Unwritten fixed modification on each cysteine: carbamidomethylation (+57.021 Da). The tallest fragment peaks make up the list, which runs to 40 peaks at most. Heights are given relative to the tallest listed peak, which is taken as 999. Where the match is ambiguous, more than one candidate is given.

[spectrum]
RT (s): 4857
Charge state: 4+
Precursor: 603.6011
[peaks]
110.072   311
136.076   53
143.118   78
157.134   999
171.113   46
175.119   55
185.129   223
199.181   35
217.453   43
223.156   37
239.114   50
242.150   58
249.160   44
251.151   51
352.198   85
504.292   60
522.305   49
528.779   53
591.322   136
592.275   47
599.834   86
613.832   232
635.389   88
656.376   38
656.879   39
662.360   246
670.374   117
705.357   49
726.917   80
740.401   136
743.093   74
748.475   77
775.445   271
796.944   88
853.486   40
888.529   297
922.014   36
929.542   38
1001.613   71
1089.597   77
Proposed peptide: AIGIITHILPEDHLLLASSK[GG]R
How sure: very high, 99%
Modifications: a diglycine remnant of ubiquitin on K20
Formula: C108H183N31O31
Monoisotopic mass: 2410.3696 Da
Explained intensity: 76%
From protein: Amyloid protein-binding protein 2 (APPBP2, Q92624)
Residues: 360-380
Neutral mass: 2410.375 Da
Residues whose order the peaks leave open: A1-I2, I4-T6, P10-H13, S19-K20
Annotation: 175.12 = y1; 504.29 = y3; 591.32 = y4; 662.36 = y5; 775.45 = y6; 888.53 = y7; 1001.61 = y8; 740.40 = y12(2+); 796.94 = y13(2+); 853.49 = y14(2+); 922.01 = y15(2+); 743.09 = y19(3+); 185.13 = b2; 242.15 = b3; 157.13 = a2; 143.12 = IG-CO internal; 171.11 = IG internal; 223.16 = HI-CO internal; 239.11 = TH internal; 251.15 = HI internal; 352.20 = ITH internal; 592.28 = PEDHL internal; 705.36 = PEDHLL internal; 110.07 = imm. H

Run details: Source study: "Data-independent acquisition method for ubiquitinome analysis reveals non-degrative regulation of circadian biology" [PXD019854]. The sample comes from Homo sapiens. Sample details: strain: U2OS; material: cells; treatment: MG132 (proteasome inhibitor); dose: 10 µM; time: 4 h; medium: DMEM with 10% fetal bovine serum; extract: diGly (K-ε-GG) antibody enrichment; fraction: pool P1. Cleavage enzyme: trypsin. Instrument: Q Exactive, HCD.